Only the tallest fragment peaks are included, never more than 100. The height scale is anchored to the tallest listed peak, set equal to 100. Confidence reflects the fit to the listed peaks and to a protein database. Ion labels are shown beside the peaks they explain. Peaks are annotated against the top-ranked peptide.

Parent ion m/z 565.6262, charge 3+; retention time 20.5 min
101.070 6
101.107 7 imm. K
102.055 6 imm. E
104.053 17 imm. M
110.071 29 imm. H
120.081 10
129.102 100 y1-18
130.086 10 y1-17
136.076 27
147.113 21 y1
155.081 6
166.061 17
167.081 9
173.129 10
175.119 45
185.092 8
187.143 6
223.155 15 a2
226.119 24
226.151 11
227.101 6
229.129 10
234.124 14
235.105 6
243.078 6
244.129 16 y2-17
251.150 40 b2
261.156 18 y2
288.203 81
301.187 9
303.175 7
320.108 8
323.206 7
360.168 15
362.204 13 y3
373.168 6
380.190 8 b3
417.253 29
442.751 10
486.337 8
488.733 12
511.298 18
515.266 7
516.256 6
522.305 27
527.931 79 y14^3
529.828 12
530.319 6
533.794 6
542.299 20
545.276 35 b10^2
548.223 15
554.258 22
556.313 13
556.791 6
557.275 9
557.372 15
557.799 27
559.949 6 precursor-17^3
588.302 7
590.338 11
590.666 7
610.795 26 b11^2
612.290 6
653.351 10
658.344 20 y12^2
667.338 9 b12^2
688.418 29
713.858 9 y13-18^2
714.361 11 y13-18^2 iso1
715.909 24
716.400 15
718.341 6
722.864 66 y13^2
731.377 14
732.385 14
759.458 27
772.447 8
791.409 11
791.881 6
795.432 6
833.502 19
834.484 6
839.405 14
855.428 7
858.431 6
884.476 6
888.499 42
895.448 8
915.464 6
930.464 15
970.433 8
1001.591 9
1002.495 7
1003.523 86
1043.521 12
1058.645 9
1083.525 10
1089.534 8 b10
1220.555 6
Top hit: LHEGRPNLGDMITNK
Posterior probability: 0.99
Modifications: none
Error: -0.1 ppm
Share of listed intensity explained: 34%
Bonds covered: 8 of 14
Neutral mass: 1693.857 Da
Residues the ladder does not order: G4-D10
Likely co-fragmented peptide: KDEAMAVLVR, 2+, precursor 566.31. Ions: 175.119 y1; 486.337 y4; 688.418 y6; 759.458 y7; 888.499 y8; 1003.523 y9

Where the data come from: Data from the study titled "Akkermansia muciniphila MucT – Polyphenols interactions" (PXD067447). Species sampled: Akkermansia muciniphila ATCC BAA-835. The proteins had been digested by trypsin. Recorded with HCD fragmentation (instrument: Orbitrap Exploris 480).